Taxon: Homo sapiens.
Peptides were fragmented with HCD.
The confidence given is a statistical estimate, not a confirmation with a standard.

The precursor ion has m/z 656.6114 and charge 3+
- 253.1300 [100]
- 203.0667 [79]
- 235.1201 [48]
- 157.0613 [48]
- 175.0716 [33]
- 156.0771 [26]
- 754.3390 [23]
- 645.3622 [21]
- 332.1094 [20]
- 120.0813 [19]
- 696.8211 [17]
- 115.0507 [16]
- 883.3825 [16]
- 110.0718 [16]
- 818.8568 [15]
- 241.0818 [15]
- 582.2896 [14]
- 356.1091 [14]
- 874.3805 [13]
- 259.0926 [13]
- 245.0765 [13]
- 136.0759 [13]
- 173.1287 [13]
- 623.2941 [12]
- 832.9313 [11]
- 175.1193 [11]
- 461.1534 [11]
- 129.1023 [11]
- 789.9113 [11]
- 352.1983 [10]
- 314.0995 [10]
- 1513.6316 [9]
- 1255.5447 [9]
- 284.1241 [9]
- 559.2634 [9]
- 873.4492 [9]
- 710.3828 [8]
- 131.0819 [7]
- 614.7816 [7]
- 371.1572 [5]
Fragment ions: 156.0771 y1+, 253.1300 y2+, 352.1983 y3+, 582.2896 y5+, 710.3828 y6+, 873.4492 y7+, 559.2634 y9++, 623.2941 y10++, 696.8211 y11++, 754.3390 y12++, 818.8568 y13++, 883.3825 y14++, 203.0667 b2+, 332.1094 b3+, 461.1534 b4+, 235.1201 y2-H2O+, 614.7816 y10-NH3++, 874.3805 y14-H2O++, 314.0995 b3-H2O+, 175.0716 a2+, 241.0818 internal-EE-H2O, 245.0765 internal-DE, 259.0926 internal-EE, 110.0718 imm H, 120.0813 imm F, 136.0759 imm Y
Top candidate: SDEEDFQDEYKTEVPH - confident, 99%
Mods: none; Formula: C84H118N20O35; Calculated monoisotopic mass: 1966.8068 Da; Mass error: +2.8 ppm; Explained intensity: 74%; Bond coverage: 12 of 15; Protein: Sarcoplasmic reticulum histidine-rich calcium-binding protein (HRC, P23327); Precursor neutral mass: 1966.812 Da; Residues the ladder does not order: S1-D2, D8-E9, T12-E13